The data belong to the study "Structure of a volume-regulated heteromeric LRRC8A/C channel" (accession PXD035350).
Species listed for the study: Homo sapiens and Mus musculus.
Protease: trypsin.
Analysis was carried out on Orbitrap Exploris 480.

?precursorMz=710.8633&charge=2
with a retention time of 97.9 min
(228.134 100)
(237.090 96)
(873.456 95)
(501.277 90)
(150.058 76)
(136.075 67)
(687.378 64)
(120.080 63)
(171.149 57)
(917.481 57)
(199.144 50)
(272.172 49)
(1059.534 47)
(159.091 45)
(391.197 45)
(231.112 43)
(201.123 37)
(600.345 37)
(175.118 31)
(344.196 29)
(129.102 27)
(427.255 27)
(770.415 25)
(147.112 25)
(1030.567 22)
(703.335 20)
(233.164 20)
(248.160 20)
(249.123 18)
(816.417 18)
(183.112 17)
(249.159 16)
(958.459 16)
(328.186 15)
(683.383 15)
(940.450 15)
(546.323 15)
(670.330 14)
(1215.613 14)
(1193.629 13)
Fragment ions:
- 237.09: y2
- 150.06: y1
- 171.15: a2
- 199.14: b2
- 427.26: b4
- 958.46: b10
- 328.19: int VLD
- 940.45: b10-H2O
Candidate peptides:
1. VVLDVGC[Carbamidomethyl]GTGILSM - 0.90
Modifications: carbamidomethylation on C7
Precursor mass error: +1.3 ppm
Intensity explained: 23%
Bond coverage: 5 of 13
Specificity: one end was not made by the enzyme
Order not shown by the fragments: L3-D4, V5-G10